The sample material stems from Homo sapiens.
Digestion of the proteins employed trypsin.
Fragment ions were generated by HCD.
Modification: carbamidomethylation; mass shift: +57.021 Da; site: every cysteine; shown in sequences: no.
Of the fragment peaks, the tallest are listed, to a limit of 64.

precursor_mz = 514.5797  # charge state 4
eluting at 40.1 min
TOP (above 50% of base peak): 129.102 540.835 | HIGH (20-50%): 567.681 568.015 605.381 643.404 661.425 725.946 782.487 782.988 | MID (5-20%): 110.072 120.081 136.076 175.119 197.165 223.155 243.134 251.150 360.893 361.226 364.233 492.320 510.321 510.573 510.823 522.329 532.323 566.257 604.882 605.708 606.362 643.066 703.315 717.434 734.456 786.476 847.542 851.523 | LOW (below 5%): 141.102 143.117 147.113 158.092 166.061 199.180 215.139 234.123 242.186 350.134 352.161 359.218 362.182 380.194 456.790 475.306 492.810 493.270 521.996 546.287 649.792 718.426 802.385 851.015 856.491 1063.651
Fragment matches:
175.119 → y1+ +R
456.790 → y7++
540.835 → y9++ +PA
360.893 → y9+++
604.882 → y10++ +K
661.425 → y11++ +I
725.946 → y12++ +E
782.487 → y13++ +L
521.996 → y13+++
851.015 → y14++ +H
567.681 → y14+++
605.381 → y15+++ +I
643.066 → y16+++ +L
242.186 → b2+ +KL
734.456 → b6+
847.542 → b7+ +I
158.092 → y1-NH3+
532.323 → y9-NH3++
475.306 → b4-NH3+
717.434 → b6-NH3+
359.218 → b6-NH3++
510.321 → p-NH3++++
215.139 → LE-CO internal
223.155 → IH-CO internal
243.134 → LE internal
251.150 → IH internal
362.182 → HLE-H2O internal
364.233 → LIH internal
380.194 → HLE internal
110.072 → Imm-H
361.226 → y9+++ 13C
510.573 → p-NH3++++ 13C
510.823 → p-NH3++++ 13C2
522.329 → y13+++ 13C
568.015 → y14+++ 13C
643.404 → y16+++ 13C
782.988 → y13++ 13C
851.523 → y14++ 13C
Interpretation: KLIHLEIKPAIRNQIIR
Confidence: secure, 99%
Mods: none; Elemental formula: C94H167N29O22; Theoretical neutral mass: 2054.2840 Da; Precursor error: +2.7 ppm; Share of listed intensity explained: 74%; Cleavages seen: 10 of 16